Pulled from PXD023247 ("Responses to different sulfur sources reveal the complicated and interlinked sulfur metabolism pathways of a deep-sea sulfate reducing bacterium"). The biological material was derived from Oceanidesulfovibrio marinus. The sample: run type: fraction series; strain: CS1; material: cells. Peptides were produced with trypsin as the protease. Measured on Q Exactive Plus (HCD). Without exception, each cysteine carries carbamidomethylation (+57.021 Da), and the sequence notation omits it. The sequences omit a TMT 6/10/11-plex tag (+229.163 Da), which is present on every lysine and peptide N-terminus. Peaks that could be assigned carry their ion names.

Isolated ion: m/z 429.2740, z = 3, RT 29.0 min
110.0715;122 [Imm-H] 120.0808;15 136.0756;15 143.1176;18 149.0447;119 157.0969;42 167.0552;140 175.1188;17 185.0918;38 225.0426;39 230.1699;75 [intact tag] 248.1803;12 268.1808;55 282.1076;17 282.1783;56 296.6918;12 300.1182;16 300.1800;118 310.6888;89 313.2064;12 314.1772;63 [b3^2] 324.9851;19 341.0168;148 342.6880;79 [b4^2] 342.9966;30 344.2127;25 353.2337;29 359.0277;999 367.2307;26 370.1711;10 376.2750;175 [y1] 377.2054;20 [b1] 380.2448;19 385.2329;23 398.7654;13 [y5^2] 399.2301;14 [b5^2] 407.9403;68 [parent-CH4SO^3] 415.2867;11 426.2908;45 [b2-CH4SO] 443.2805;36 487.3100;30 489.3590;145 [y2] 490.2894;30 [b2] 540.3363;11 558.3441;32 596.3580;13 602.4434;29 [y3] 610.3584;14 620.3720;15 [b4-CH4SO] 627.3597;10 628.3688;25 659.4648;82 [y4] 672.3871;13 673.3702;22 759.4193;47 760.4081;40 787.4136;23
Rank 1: M[Oxidation]LHGLLK (secure)
Elemental formula: C53[13C]8H106N12[15N]2O13S; Calculated mass: 1284.7994 Da; Error: +0.6 ppm; Share of listed intensity explained: 28%; Cleavages seen: 6 of 6; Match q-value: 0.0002; Precursor neutral mass: 1284.800 Da; Order taken from the database: none